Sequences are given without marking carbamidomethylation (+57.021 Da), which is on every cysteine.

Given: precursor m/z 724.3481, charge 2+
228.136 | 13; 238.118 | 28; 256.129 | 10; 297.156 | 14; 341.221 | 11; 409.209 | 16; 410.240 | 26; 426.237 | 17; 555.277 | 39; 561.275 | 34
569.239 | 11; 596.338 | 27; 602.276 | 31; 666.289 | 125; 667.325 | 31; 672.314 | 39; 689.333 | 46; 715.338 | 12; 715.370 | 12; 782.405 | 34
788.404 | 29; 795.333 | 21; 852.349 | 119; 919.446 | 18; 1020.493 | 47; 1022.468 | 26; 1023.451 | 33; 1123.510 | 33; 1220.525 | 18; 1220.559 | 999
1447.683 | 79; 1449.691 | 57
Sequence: NLPTGLGEPCFDK (0.99)
Chemical formula: C63H98N16O21S | Theoretical neutral mass: 1446.6813 Da | Precursor mass error: +0.2 ppm | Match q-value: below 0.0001 | Protein match: Chorismate synthase ARO2 (ARO2, P28777) | Position in protein: 225-237 | Order not fixed by the main ion series: G5-L6, F11-K13
Labelled peaks:
1220.56	y11
666.29	y5
852.35	y7
1447.68	prec
555.28	internal-PTGLGE
782.41	b8
1123.51	y10
602.28	y11-NH3^2+
667.33	y12^2+
238.12	internal-PTG-H2O
596.34	b6
1022.47	y9
795.33	y6
426.24	b4
409.21	y3
228.14	b2
715.34	prec-H2O^2+
569.24	y4
256.13	internal-PTG

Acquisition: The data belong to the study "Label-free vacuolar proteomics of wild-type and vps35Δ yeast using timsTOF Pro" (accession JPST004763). The sample analysed here came from Saccharomyces cerevisiae. The sample: strain: BY4741; material: isolated vacuoles; genotype: vps35 deletion; time: stationary phase. The peptides result from digestion with trypsin. Acquisition instrument: timsTOF Pro.